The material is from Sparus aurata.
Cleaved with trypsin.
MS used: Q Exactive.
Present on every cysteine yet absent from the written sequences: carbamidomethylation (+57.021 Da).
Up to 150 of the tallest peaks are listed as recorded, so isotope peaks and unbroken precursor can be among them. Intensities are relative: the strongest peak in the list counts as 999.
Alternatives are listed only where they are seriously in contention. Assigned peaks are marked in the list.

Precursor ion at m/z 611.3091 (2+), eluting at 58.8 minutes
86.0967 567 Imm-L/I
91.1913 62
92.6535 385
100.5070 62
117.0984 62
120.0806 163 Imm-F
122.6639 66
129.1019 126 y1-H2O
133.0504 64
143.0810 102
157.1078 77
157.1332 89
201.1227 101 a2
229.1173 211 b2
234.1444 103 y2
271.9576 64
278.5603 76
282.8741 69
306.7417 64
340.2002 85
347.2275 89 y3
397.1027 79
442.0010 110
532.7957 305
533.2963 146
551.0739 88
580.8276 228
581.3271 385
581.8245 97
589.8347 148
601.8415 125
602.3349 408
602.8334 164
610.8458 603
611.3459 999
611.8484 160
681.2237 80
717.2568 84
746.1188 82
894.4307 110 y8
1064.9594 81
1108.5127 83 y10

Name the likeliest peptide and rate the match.
IDVDNNGFISK - very high

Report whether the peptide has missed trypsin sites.
None.

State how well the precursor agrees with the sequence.
The calculated value is m/z 611.3091, and the resulting error is -0.1 ppm.

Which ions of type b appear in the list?
b2.

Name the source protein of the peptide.
Lymphocyte cytosolic protein 1 (L-plastin) (LCP1, A0A671TQQ4), residues 22 to 32.